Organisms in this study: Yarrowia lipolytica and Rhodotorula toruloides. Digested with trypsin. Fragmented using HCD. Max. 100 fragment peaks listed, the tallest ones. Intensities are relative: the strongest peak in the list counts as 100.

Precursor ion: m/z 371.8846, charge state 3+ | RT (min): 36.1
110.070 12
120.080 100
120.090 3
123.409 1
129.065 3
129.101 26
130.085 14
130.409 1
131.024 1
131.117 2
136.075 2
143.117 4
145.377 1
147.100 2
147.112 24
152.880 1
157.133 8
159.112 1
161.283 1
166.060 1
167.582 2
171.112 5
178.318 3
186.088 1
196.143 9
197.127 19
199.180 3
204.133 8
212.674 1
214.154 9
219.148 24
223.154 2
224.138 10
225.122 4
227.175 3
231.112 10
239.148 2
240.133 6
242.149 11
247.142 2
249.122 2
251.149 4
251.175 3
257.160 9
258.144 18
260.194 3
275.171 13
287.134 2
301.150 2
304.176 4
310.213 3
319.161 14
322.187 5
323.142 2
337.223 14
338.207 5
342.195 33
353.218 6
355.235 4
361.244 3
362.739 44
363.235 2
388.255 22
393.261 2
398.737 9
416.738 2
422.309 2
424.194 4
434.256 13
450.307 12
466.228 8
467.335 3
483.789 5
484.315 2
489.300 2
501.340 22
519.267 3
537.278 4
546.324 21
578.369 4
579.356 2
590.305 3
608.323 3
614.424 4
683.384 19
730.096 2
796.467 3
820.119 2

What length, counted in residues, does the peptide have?
The peptide has 10 residues.

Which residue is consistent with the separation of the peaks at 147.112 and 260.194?
Difference 113.082, in line with leucine or isoleucine (L/I) (residue mass 113.084).

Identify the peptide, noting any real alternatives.
FVALHGQTLK - secure

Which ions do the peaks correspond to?
110.070 imm H; 120.080 imm F; 129.101 y1-H2O; 130.085 y1-NH3; 143.117 internal VA-CO; 147.112 y1; 171.112 internal VA; 186.088 internal GQ; 219.148 a2; 223.154 internal LH-CO; 247.142 b2; 251.149 internal LH; 260.194 y2; 287.134 internal GQT; 322.187 internal ALH; 342.195 y6²⁺; 361.244 y3; 398.737 y7²⁺; 424.194 internal HGQT; 434.256 y8²⁺; 483.789 y9²⁺; 489.300 y4; 546.324 y5; 683.384 y6; 796.467 y7

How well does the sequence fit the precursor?
Referenced to the computed m/z of 371.8854, the error is -2.0 ppm.